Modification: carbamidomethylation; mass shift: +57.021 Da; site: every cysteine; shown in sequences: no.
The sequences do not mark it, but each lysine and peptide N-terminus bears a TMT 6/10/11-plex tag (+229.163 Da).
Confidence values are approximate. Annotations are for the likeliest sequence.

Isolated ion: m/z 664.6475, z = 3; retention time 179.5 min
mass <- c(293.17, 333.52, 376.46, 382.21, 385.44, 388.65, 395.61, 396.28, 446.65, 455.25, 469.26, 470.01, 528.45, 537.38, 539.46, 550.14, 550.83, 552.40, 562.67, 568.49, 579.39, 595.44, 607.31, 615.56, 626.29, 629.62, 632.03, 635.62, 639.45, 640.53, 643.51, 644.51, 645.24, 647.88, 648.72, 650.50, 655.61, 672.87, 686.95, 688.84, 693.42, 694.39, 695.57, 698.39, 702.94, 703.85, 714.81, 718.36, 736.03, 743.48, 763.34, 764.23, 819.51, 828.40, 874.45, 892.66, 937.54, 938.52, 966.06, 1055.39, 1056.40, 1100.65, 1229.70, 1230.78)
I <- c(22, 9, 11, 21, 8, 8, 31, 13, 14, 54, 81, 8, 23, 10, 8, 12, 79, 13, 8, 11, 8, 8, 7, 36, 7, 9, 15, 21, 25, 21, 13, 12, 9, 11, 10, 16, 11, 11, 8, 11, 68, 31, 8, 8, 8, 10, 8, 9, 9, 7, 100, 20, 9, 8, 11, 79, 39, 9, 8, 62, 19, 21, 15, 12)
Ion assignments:
382.21,y6++
385.44,y3
446.65,y7++
469.26,b6++
528.45,y8++
550.83,b7++
552.40,y4
568.49,y5-H3PO4
579.39,b3
615.56,b8++
632.03,precursor-H3PO4+++
650.50,y10++
693.42,b4
694.39,b4 isotope
763.34,y6
764.23,y6 isotope
892.66,y7
937.54,b6
938.52,b6 isotope
1055.39,y8
1056.40,y8 isotope
1100.65,b7
1229.70,b8
1230.78,b8 isotope
Plausible peptides:
* FAMNPFYEPNS[Phospho]PIR [very strong]
Mods: phosphorylation on S11 | Matched intensity: 62% | Bonds covered: 7 of 13 | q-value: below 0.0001 | Observed mass: 1990.921 Da

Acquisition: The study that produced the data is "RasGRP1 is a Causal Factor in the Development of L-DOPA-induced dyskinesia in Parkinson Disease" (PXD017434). In terms of species, the sample is from Mus musculus. The study asks how striatal RasGRP1 contributes to L-DOPA-induced dyskinesia in a 6-hydroxydopamine lesioned mouse model of Parkinson disease. Striatum from wild type and RasGRP1 knockout mice treated with L-DOPA was analysed by TMT-labelled phosphoproteomics, with both genotypes multiplexed in each plex. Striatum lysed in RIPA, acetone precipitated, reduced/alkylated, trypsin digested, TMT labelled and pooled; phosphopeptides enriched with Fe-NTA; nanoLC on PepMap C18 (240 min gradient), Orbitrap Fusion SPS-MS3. For digestion, trypsin was used. Instrument used: Orbitrap Fusion. Fragmentation used: CID. Fragments were measured at unit resolution, so match them within 0.5 m/z.